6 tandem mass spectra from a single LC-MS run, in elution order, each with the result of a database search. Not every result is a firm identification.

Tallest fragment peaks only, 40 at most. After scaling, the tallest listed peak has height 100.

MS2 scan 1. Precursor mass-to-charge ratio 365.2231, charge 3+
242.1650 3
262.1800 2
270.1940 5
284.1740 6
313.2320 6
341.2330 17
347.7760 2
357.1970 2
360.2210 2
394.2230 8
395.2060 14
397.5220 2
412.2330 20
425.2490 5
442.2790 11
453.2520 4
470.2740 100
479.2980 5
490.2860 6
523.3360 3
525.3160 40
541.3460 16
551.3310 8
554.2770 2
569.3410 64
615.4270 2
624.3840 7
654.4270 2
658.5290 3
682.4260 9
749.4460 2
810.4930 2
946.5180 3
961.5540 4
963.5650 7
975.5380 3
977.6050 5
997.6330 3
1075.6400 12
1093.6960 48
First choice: RLAEVIQKH
Match confidence: 0.99
Modifications: none; Chemical formula: C48H84N16O13; Share of listed intensity explained: 72%; Backbone bonds with an ion: 6 of 8; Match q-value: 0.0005; Precursor neutral mass: 1092.647 Da
Labelled peaks: 270.1940 -> b2, 284.1740 -> y2, 313.2320 -> a3, 341.2330 -> b3, 394.2230 -> y3-H2O, 395.2060 -> y3-NH3, 412.2330 -> y3, 442.2790 -> a4, 453.2520 -> b4-NH3, 470.2740 -> b4, 525.3160 -> y4, 541.3460 -> a5, 551.3310 -> b5-H2O, 569.3410 -> b5, 624.3840 -> y5, 654.4270 -> a6, 682.4260 -> b6, 810.4930 -> b7

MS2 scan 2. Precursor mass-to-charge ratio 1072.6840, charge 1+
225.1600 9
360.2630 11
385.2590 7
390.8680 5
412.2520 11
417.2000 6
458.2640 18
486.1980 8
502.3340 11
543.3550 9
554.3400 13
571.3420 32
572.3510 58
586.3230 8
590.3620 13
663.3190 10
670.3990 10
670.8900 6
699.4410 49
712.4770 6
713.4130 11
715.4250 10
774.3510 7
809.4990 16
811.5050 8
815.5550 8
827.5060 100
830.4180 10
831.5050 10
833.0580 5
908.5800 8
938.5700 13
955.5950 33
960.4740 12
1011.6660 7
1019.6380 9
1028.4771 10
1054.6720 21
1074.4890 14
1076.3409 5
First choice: KITDLKQKV
Match confidence: 0.98
Modifications: none; Chemical formula: C48H89N13O14; Share of listed intensity explained: 54%; Backbone bonds with an ion: 6 of 8; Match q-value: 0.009; Precursor neutral mass: 1071.677 Da
Labelled peaks: 385.2590 -> int(KQK), 458.2640 -> b4, 502.3340 -> y4, 543.3550 -> a5, 571.3420 -> b5, 699.4410 -> b6, 713.4130 -> y6-NH3, 809.4990 -> b7-H2O, 827.5060 -> b7, 831.5050 -> y7, 938.5700 -> b8-NH3, 955.5950 -> b8, 1054.6720 -> precursor-H2O

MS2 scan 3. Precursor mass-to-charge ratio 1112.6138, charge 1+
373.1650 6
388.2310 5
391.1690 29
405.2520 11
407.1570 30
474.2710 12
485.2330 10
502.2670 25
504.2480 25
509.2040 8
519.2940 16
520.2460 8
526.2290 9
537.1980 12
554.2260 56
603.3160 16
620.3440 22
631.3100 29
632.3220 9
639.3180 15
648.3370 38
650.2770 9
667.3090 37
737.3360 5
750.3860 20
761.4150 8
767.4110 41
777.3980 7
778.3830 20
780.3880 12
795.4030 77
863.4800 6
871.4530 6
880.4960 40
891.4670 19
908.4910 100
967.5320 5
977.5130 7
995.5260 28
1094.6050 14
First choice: KIYNEFISV
Match confidence: 0.99
Modifications: none; Chemical formula: C53H81N11O15; Share of listed intensity explained: 77%; Backbone bonds with an ion: 6 of 8; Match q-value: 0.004; Precursor neutral mass: 1111.607 Da
Labelled peaks: 391.1690 -> int(NEF), 405.2520 -> b3, 407.1570 -> int(YNE), 502.2670 -> b4-NH3, 504.2480 -> int(NEFI), 519.2940 -> b4, 520.2460 -> int(IYNE), 554.2260 -> int(YNEF), 620.3440 -> a5, 631.3100 -> b5-NH3, 632.3220 -> b5-NH3 isotope, 648.3370 -> b5, 767.4110 -> a6, 777.3980 -> b6-H2O, 778.3830 -> b6-NH3, 795.4030 -> b6, 880.4960 -> a7, 891.4670 -> b7-NH3, 908.4910 -> b7, 967.5320 -> a8, 977.5130 -> b8-H2O, 995.5260 -> b8, 1094.6050 -> precursor-H2O

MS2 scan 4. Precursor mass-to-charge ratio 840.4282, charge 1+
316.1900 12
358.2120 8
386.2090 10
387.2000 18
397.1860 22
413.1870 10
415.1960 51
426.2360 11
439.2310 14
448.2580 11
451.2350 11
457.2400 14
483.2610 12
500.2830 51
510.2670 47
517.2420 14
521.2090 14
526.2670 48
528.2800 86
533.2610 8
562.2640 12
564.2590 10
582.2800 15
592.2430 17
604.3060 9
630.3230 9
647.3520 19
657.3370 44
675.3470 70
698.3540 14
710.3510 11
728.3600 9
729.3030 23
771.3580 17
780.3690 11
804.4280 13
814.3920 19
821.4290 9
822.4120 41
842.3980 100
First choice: GNATAIFF
Match confidence: 0.65
Not ruled out: AAGSGALFF [0.15]
Precursor neutral mass: 839.421 Da
Labelled peaks (top candidate): 387.2000 -> a5, 397.1860 -> b5-H2O, 415.1960 -> b5, 426.2360 -> y3, 500.2830 -> a6, 510.2670 -> b6-H2O, 528.2800 -> b6, 647.3520 -> a7, 657.3370 -> b7-H2O, 675.3470 -> b7, 822.4120 -> precursor-H2O

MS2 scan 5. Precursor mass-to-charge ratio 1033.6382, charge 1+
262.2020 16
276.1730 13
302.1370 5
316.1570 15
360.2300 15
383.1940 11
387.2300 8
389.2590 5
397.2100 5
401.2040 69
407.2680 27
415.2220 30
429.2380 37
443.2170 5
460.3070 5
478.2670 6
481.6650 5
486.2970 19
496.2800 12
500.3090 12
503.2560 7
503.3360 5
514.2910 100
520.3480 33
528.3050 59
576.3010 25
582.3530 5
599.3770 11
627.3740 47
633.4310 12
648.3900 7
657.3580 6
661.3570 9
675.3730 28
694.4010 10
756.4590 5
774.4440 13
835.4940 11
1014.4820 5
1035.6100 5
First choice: VVSDILFKI
Match confidence: 0.99
Modifications: none; Chemical formula: C50H84N10O13; Share of listed intensity explained: 65%; Backbone bonds with an ion: 5 of 8; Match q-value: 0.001; Precursor neutral mass: 1032.631 Da
Labelled peaks: 276.1730 -> int(FK), 302.1370 -> int(VSD), 316.1570 -> int(SDI), 383.1940 -> b4-H2O, 389.2590 -> y3-H2O, 401.2040 -> b4, 407.2680 -> y3, 415.2220 -> int(VSDI), 429.2380 -> int(SDIL), 486.2970 -> a5, 496.2800 -> b5-H2O, 514.2910 -> b5, 520.3480 -> y4, 599.3770 -> a6, 627.3740 -> b6, 633.4310 -> y5, 774.4440 -> b7, 835.4940 -> y7

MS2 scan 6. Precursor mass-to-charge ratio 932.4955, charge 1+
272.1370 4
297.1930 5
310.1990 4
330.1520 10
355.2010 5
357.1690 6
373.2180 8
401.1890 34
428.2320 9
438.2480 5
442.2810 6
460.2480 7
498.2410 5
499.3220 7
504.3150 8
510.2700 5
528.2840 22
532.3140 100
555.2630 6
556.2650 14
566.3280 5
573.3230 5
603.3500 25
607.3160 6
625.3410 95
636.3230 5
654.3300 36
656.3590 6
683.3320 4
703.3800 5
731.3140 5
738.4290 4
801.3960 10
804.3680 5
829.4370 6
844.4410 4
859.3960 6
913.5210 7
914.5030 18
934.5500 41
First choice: TPMAPGVFL
Match confidence: 0.99
Modifications: none; Chemical formula: C44H69N9O11S; Share of listed intensity explained: 44%; Backbone bonds with an ion: 6 of 8; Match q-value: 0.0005; Precursor neutral mass: 931.488 Da
Labelled peaks: 330.1520 -> b3, 401.1890 -> b4, 498.2410 -> b5, 532.3140 -> y5, 555.2630 -> b6, 603.3500 -> y6, 636.3230 -> b7-H2O, 654.3300 -> b7, 801.3960 -> b8, 914.5030 -> precursor-H2O

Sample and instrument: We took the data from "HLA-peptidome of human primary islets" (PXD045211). The sample comes from Homo sapiens. The peptides were measured without protease digestion. What were the spectra measured on? timsTOF SCP.